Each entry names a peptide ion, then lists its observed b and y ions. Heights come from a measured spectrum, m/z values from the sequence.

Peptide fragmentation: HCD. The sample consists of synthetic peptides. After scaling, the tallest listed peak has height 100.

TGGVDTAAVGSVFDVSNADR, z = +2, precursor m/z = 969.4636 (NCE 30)
159.076 2 b2
175.119 14 y1
315.166 6 b4
430.193 4 b5
531.241 3 b6
562.258 14 y5
602.278 7 b7
661.326 20 y6
673.315 14 b8
772.384 6 b9
776.353 8 y7
923.422 21 y8
1022.490 14 y9
1109.522 19 y10
1166.544 100 y11
1265.612 44 y12
1336.649 43 y13
1407.686 19 y14
1508.734 12 y15
1623.761 11 y16

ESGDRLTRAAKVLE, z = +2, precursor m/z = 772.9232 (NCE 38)
148.060 30 y1
217.082 6 b2
261.145 26 y2
458.236 15 b8++
488.308 9 y4
545.231 9 b5
578.862 79 y10++
593.320 57 b11++
642.855 29 b12++
699.397 39 b13++
708.402 100 y13++
887.531 8 y8
1000.615 14 y9
1057.538 22 b10

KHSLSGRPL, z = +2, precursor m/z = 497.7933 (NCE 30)
132.102 5 y1
229.155 4 y2
266.161 17 b2
353.193 2 b3
383.720 1 b7++
432.246 1 b8++
433.746 100 y8++
442.277 3 y4
466.277 2 b4
529.309 9 y5
553.309 1 b5
642.393 15 y6
729.425 61 y7
766.432 1 b7
866.484 10 y8

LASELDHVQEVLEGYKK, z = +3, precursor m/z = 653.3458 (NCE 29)
147.113 4 y1
185.128 25 b2
272.160 3 b3
275.208 4 y2
369.213 1 y6++
383.690 1 b7++
401.203 1 b4
418.747 1 y7++
433.224 1 b8++
438.271 1 y3
483.269 1 y8++
495.293 8 y4
497.254 1 b9++
547.298 1 y9++
561.775 4 b10++
596.832 1 y10++
611.309 1 b11++
624.335 8 y5
665.362 10 y11++
722.875 7 y12++
737.419 10 y6
766.373 1 b7
779.417 14 y13++
836.488 4 y7
843.938 8 y14++
865.441 2 b8
887.455 100 y15++
906.462 1 b16++
922.973 42 y16++
965.530 4 y8
993.500 1 b9
1093.589 7 y9
1122.543 2 b10
1192.657 4 y10
1221.611 2 b11
1329.716 1 y11
1444.743 1 y12
1557.827 1 y13

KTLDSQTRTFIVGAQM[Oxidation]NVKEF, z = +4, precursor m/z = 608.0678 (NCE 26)
166.086 100 y1
295.129 4 y2
392.189 6 y6++
423.224 29 y3
456.218 8 y7++
458.261 7 b4
506.947 4 b14+++
522.292 9 y4
589.812 43 b10++
598.645 9 b16+++
636.335 18 y5
646.354 86 b11++
695.888 29 b12++
724.399 57 b13++
750.382 5 y13++
755.395 20 b20+++
759.917 46 b14++
783.371 23 y6
823.947 21 b15++
954.486 9 b17++

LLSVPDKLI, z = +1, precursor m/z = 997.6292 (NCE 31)
227.175 16 b2
314.207 18 b3
373.281 14 y3
585.361 100 y5
684.429 7 y6
753.451 8 b7
771.461 5 y7
866.535 25 b8

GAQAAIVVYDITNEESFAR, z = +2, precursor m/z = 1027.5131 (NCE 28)
129.066 4 b2
175.119 8 y1
246.156 7 y2
257.124 17 b3
328.162 16 b4
393.224 6 y3
399.199 56 b5
480.257 12 y4
512.283 45 b6
609.299 9 y5
611.351 43 b7
710.420 24 b8
738.342 7 y6
852.385 15 y7
873.483 7 b9
953.432 31 y8
988.510 3 b10
1066.516 24 y9
1101.594 3 b11
1181.543 46 y10
1344.607 100 y11
1443.675 92 y12
1542.743 82 y13
1655.828 33 y14
1726.865 11 y15
1797.902 4 y16

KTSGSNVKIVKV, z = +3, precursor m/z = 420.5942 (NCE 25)
118.086 17 y1
230.150 3 b2
246.181 12 y2
293.718 2 y5++
343.252 2 y6++
345.250 5 y3
401.725 1 b8++
443.790 1 y8++
458.267 6 b9++
458.334 11 y4
461.235 1 b5
472.300 6 y9++
507.801 18 b10++
515.816 45 y10++
566.340 100 y11++
571.848 38 b11++
575.278 7 b6
586.429 10 y5
674.347 8 b7
685.497 1 y6
802.442 2 b8
915.526 1 b9
943.594 2 y9
1014.594 4 b10

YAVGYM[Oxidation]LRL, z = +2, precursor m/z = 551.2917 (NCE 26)
132.102 1 y1
235.108 86 b2
288.203 3 y2
334.176 10 b3
356.197 5 y5++
384.707 2 y6++
391.198 4 b4
401.287 5 y3
434.241 57 y7++
469.760 3 y8++
485.744 2 b8++
548.323 10 y4
554.261 1 b5
701.296 1 b6
711.386 16 y5
768.407 100 y6
814.380 1 b7
867.476 63 y7
938.513 16 y8
970.482 1 b8

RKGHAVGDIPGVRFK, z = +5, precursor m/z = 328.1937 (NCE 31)
147.113 12 y1
235.147 20 y6+++
240.146 19 b4++
275.664 46 b5++
285.203 5 b2
294.181 7 y2
303.690 23 y5++
325.198 34 b6++
342.225 3 b3
352.216 86 y6++
353.709 15 b7++
411.222 97 b8++
450.282 12 y3
479.284 24 b4
549.351 11 y4
550.321 13 b5
606.372 100 y5
821.438 4 b8

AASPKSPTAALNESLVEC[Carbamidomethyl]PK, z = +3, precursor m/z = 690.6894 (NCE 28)
143.081 25 b2
147.113 34 y1
228.134 19 b5++
230.114 17 b3
244.166 39 y2
370.701 10 b8++
404.196 22 y3
441.738 23 b10++
498.280 16 b11++
533.239 44 y4
619.822 23 b13++
632.307 100 y5
663.338 18 b14++
745.391 55 y6
811.431 31 b9
832.423 82 y7
882.468 88 b10
913.951 15 b18++
961.466 41 y8
962.478 24 b19++
995.552 35 b11
1075.509 53 y9

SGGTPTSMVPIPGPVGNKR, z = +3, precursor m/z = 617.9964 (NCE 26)
145.061 3 b2
175.119 3 y1
202.082 8 b3
303.130 24 b4
335.703 8 y6++
364.214 1 y7++
412.741 70 y8++
474.278 3 y4
517.809 13 y10++
567.343 5 y11++
632.863 3 y12++
670.399 6 y6
676.379 12 y13++
719.303 1 b8
726.903 6 y14++
727.421 13 y7
775.430 100 y15++
818.371 7 b9
824.474 44 y8
854.464 4 y17++
915.424 1 b10
1028.508 5 b11
1034.611 27 y10

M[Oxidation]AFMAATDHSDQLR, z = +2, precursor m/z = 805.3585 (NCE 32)
175.119 24 y1
219.080 51 b2
288.203 11 y2
366.148 65 b3
416.262 41 y3
486.231 9 y8++
497.189 12 b4
521.749 14 y9++
531.289 8 y4
557.268 17 y10++
568.226 7 b5
618.321 20 y5
622.788 14 y11++
696.322 22 y12++
731.841 5 y13++
755.379 80 y6
870.406 37 y7
971.454 67 y8
1042.491 90 y9
1113.528 100 y10
1244.569 37 y11
1391.637 19 y12